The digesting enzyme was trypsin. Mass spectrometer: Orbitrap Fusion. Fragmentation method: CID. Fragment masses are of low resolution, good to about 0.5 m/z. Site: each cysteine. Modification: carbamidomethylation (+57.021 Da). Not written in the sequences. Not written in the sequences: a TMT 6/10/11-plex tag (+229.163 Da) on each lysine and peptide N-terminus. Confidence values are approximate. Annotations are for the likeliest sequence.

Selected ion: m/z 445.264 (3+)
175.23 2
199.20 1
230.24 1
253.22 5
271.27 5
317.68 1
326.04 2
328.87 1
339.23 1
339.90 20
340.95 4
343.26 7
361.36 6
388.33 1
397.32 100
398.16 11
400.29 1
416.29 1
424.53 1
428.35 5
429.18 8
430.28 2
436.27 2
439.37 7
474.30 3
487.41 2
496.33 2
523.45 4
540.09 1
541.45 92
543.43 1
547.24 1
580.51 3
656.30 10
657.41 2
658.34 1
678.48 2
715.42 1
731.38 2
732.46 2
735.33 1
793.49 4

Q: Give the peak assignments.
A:
339.90,b4++
343.26,y3
397.32,y7++ or b5++
428.35,b2
439.37,precursor-H2O+++
496.33,b7++
523.45,b3-H2O
541.45,b3 or y5
580.51,b9++
656.30,y6
657.41,y6 M+1

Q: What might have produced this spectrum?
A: VVIHDPTPAR
ID confidence: 0.99

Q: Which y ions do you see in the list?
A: y3 and y6.

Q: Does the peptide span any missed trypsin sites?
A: None present.